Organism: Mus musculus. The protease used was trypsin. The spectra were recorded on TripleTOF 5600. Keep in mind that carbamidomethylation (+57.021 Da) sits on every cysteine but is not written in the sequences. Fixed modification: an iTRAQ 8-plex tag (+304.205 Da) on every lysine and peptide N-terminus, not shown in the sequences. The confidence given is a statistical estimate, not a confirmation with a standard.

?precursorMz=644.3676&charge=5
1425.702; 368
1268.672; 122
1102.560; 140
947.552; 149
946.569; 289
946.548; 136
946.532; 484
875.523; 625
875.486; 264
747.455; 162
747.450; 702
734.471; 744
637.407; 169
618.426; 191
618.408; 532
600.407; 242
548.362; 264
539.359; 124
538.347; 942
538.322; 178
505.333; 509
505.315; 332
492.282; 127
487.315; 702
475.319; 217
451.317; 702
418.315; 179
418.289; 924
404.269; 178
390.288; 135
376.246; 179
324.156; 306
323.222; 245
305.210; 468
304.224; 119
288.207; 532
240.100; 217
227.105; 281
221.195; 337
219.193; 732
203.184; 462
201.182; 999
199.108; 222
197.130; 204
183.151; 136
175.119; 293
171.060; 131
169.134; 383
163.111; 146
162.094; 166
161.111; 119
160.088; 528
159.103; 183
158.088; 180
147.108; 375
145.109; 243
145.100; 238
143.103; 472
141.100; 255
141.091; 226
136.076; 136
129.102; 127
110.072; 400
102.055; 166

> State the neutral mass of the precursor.
Multiplying (m/z − 1.00728) by 5 gives a neutral mass of 3216.802 Da.

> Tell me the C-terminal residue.
K = lysine.

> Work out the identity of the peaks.
451.317 -> y1+; 538.347 -> y2+; 637.407 -> y3+; 734.471 -> y4+; 418.289 -> b1+; 505.333 -> b2+; 618.408 -> b3+; 747.455 -> b4+; 875.523 -> b5+; 946.548 -> b6+; 487.315 -> b2-H2O+; 600.407 -> b3-H2O+; 947.552 -> b12-H2O++; 324.156 -> int. PPE; 102.055 -> E immonium; 305.210 -> intact tag

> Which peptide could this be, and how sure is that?
  LSLEQALPPEPKEENAEPVSK | 99%

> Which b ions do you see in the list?
b1, b2, b3, b4, b5 and b6.

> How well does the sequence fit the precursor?
The expected m/z is 644.3675, making the error +0.2 ppm.

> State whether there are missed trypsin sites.
1, on the C-terminal side of K12.